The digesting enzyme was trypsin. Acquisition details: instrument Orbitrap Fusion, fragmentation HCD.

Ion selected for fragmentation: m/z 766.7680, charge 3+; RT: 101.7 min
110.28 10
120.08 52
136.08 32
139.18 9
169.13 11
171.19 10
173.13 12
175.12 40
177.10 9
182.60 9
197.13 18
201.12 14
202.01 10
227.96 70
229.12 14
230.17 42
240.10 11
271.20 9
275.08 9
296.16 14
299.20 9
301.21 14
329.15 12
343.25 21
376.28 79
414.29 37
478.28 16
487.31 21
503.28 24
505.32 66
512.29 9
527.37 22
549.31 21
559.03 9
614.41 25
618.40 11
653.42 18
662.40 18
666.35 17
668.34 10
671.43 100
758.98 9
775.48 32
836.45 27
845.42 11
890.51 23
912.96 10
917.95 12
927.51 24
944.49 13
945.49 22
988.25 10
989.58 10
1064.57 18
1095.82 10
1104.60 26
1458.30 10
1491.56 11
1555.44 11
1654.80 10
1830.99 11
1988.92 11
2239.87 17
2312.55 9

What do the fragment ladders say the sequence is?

The 3+ precursor at m/z 766.7680 corresponds to a neutral mass of 2297.282 Da.

y ladder, starting at 19.018 for water plus a proton, read from the C-terminus:
y1 175.12: +156.10 = R
y ion 478.28: +303.16 = a gap that could be F + R
y ion 549.31: +71.03 = A
y ion 662.40: +113.09 = L/I
y ion 775.48: +113.08 = L/I
y ion 890.51: +115.03 = D
y ion 989.58: +99.07 = V
y ion 1104.60: +115.02 = D
Taking the last y ion from MH+ leaves 1193.69 = an open gap

Stepping through the b ions from the N-terminus, beginning from a proton (1.007):
b1 301.21: +300.20 = A with the terminal +229.16
b2 414.29: +113.08 = L/I
b3 527.37: +113.08 = L/I
b4 614.41: +87.04 = S
b5 671.43: +57.02 = G

Between the cleavages of b 671.43 and y 1104.60, by the precursor mass: 523.27 = an open gap

Sequence with mass gaps: [TMT6plex]-ALLSG<gap 523.27>DVDLLA<gap 303.16>R. Read L as L or I.

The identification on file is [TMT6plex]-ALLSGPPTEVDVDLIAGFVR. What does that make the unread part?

523.27: PPTEV, 523.264 by calculation
303.16: GFV, 303.158 by calculation
Calculated mass 2297.283 Da; observed 2297.282 Da.

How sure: 0.99
Peaks accounted for: 120.08 Imm-F; 175.12 y1; 230.17 intact tag; 296.16 internal PPT; 301.21 b1; 414.29 b2; 478.28 y4; 527.37 b3; 549.31 y5; 614.41 b4; 653.42 b5-H2O; 662.40 y6; 671.43 b5; 775.48 y7; 890.51 y8; 989.58 y9; 1104.60 y10